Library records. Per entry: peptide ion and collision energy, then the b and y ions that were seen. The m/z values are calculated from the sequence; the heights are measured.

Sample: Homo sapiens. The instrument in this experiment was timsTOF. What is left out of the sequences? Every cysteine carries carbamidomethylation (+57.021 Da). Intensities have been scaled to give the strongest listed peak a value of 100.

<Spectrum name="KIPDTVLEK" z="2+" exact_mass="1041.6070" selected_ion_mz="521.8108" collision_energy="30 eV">
<Mz>242.1863 389.2395 488.3079 555.3137 589.3555 654.3821 704.3825 767.4662 801.4352 896.5088 914.5193</Mz>
<y>19 12 12 14 21 19 13 7 100 21 24</y>
<ann>"b2" "y3" "y4" "b5" "y5" "b6" "y6" "b7" "y7" "b8" "y8"</ann>
</Spectrum>

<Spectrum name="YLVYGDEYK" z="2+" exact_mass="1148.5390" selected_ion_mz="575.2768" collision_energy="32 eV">
<Mz>277.1547 310.1761 376.2231 439.2187 554.2457 611.2672 774.3304 840.3774 873.3989 986.4829</Mz>
<y>31 23 25 11 15 51 24 13 100 12</y>
<ann>"b2" "y2" "b3" "y3" "y4" "y5" "y6" "b7" "y7" "y8"</ann>
</Spectrum>

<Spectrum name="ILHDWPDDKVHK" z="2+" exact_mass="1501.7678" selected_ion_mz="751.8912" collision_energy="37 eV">
<Mz>284.1717 364.2343 479.2613 511.3351 626.3621 665.3406 741.3890 838.4418 877.4203 992.4472 1024.5210 1120.5422 1139.5480 1219.6106 1389.6909</Mz>
<y>50 96 56 52 37 100 72 72 58 27 72 55 71 49 38</y>
<ann>"y2" "b3" "b4" "y4" "y5" "b5" "y6" "y7" "b7" "b8" "y8" "b9" "y9" "b10" "y11"</ann>
</Spectrum>

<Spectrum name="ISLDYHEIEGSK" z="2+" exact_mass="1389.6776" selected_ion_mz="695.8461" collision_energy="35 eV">
<Mz>420.2089 533.2930 662.3356 729.3566 799.3945 962.4578 1077.4847 1100.5259 1190.5688 1244.5793 1277.6008</Mz>
<y>57 59 100 29 40 34 40 62 53 30 30</y>
<ann>"y4" "y5" "y6" "b6" "y7" "y8" "y9" "b9" "y10" "b11" "y11"</ann>
</Spectrum>

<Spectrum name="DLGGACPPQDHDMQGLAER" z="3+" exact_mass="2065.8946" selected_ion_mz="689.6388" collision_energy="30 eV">
<Mz>229.1183 286.1397 343.1612 414.1983 488.2827 545.3042 574.2290 673.3628 698.8173 747.3437 804.4033 827.3591 862.8776 891.3883 919.4302 919.8990 1056.4891 1171.5160 1493.6802</Mz>
<y>27 24 50 31 8 23 30 29 26 100 16 43 30 32 18 59 22 22 8</y>
<ann>"b2" "b3" "b4" "b5" "y4" "y5" "b6" "y6" "y12^2+" "y13^2+" "y7" "y14^2+" "y15^2+" "y16^2+" "y8" "y17^2+" "y9" "y10" "y13"</ann>
</Spectrum>

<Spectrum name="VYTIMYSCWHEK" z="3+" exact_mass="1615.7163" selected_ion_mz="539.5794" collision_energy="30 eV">
<Mz>263.1390 364.1867 413.2143 477.2708 570.7337 599.2936 608.3112 627.2758 677.7996 759.3243 759.3312 846.3563 858.4066 1009.4196 1140.4601</Mz>
<y>73 71 67 47 62 39 39 52 90 47 31 47 15 50 100</y>
<ann>"b2" "b3" "y3" "b4" "y8^2+" "y4" "b5" "y9^2+" "y10^2+" "y5" "y11^2+" "y6" "b7" "y7" "y8"</ann>
</Spectrum>

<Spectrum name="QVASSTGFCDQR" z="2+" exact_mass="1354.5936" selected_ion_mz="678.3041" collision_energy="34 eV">
<Mz>228.1343 303.1775 578.2351 725.3035 778.3730 782.3250 883.3727 970.4047 1057.4368 1128.4739 1227.5422</Mz>
<y>63 48 64 83 70 79 100 64 87 63 45</y>
<ann>"b2" "y2" "y4" "y5" "b8" "y6" "y7" "y8" "y9" "y10" "y11"</ann>
</Spectrum>